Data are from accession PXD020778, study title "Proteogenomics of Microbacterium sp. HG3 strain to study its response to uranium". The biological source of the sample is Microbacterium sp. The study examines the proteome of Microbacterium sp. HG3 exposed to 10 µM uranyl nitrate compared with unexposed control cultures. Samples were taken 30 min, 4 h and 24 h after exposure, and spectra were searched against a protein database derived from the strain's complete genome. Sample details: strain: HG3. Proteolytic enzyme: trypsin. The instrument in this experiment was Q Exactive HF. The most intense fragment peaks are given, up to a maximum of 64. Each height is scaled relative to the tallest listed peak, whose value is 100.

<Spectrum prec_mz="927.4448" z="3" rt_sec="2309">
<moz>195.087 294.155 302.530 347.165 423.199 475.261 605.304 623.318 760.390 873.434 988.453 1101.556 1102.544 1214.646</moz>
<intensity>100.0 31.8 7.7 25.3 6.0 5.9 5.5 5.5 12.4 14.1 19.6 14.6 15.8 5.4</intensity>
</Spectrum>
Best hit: GHVETVHSFTNDQNLIDNFHKGDR (90%)
Explained intensity: 87% | Bond coverage: 10 of 23 | Precursor neutral mass: 2779.313 Da | Order not fixed by the main ion series: G1-H2, T5-V6, H7-N14, N18-H20, G22-R24
Ion assignments:
- b2, 195.09
- b3, 294.16
- y3, 347.17
- b4, 423.20
- y4, 475.26
- b6-H2O, 605.30
- b6, 623.32
- y7, 873.43
- y8, 988.45
- y9, 1101.56
- y10, 1214.65